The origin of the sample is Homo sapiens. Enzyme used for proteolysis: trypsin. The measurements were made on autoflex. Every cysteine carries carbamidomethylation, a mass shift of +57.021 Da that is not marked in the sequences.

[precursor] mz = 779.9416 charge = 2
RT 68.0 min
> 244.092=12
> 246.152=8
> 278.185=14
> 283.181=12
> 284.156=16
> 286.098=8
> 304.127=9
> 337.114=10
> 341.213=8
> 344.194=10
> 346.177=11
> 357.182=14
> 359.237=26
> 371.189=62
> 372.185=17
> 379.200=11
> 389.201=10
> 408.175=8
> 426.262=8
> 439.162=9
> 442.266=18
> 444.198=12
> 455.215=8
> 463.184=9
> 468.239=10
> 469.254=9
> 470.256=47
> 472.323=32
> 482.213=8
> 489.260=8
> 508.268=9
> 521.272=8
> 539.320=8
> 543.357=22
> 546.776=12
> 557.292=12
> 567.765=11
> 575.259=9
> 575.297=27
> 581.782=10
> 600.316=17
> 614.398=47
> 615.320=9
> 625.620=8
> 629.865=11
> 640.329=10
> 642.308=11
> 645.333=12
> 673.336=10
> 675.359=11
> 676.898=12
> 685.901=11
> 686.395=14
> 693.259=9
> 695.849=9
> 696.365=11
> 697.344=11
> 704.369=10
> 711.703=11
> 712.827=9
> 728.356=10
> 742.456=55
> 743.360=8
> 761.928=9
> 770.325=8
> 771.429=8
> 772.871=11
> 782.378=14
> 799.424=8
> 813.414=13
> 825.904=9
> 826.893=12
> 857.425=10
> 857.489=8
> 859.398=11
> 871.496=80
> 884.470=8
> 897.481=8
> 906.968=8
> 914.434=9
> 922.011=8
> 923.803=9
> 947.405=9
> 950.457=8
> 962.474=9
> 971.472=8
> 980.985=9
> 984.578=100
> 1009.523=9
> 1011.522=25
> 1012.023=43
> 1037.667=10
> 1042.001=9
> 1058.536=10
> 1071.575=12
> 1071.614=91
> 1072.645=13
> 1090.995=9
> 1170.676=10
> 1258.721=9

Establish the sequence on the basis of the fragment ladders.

The precursor, m/z 779.9416 with charge state 2+, has neutral mass 1557.869 Da.

y ions in order from the C-terminus, measured from water plus a proton (19.018):
y2 246.152: +227.134 = possibly A + R, or L/I + N, or Q + V (order not shown)
y3 359.237: +113.085 = L/I
y4 472.323: +113.086 = L/I
y5 543.357: +71.034 = A
y6 614.398: +71.041 = A
y7 742.456: +128.058 = Q
y8 871.496: +129.040 = E
y9 984.578: +113.082 = L/I
y10 1071.614: +87.036 = S
y11 1170.676: +99.062 = V
Difference between MH+ and the last y ion: 388.20 = an open gap

b ladder, read from the N-terminal end, beginning with a proton (1.007):
b 389.201: +388.194 = an open gap
b 575.297: +186.096 = possibly W, or S + V (order not shown)

These steps get as far as [388.194 Da]VSLEQAALL[227.134 Da], leaving the gaps open. L = Leu or Ile.

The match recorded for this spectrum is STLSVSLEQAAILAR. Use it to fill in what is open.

Gap 388.194 -> STLS (388.196)
Gap 227.134 -> AR (227.138)
Calculated mass 1557.873 Da; observed 1557.869 Da.

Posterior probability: 99%
Annotation: 984.578 = y9 | 1071.614 = y10 | 871.496 = y8 | 371.189 = b4-H2O | 742.456 = y7 | 614.398 = y6 | 470.256 = b5-H2O | 472.323 = y4 | 575.297 = b6 | 359.237 = y3 | 543.357 = y5 | 284.156 = b3-H2O | 557.292 = b6-H2O | 676.898 = y13-H2O++ | 685.901 = y13++ | 1170.676 = y11 | 389.201 = b4 | 246.152 = y2 | 799.424 = b8-H2O | 771.429 = precursor-NH3++